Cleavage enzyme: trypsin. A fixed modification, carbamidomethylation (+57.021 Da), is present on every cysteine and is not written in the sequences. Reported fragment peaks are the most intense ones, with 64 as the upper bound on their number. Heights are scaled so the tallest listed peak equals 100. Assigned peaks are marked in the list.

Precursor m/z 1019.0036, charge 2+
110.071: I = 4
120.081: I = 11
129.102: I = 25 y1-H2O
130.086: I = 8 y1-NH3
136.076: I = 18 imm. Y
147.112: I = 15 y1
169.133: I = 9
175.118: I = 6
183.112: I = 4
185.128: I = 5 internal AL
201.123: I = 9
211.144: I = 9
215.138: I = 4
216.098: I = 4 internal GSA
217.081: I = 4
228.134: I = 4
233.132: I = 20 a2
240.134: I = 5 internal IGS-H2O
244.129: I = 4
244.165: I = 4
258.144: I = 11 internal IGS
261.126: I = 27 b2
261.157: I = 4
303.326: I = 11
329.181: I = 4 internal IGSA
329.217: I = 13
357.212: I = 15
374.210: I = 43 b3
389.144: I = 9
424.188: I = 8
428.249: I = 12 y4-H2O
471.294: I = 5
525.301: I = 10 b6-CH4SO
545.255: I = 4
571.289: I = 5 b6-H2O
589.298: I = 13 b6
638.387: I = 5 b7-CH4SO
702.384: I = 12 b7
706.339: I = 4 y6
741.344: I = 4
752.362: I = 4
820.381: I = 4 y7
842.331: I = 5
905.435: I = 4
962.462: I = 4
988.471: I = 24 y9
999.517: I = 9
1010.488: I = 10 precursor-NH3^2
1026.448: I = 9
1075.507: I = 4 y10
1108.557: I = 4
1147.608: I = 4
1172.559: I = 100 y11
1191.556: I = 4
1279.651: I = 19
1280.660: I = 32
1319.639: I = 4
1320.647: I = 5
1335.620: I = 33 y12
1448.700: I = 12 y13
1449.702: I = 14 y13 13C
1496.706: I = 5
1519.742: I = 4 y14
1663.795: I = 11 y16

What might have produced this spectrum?
M(+15.99)LIGSALYPSPANMEDAIK (prob. 0.99)

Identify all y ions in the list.
y1, y6, y7, y9, y10, y11, y12, y13, y14 and y16.

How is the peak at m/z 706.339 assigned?
m/z 706.339 is assigned as y6, that is, the last 6 residues (MEDAIK), charge 1+.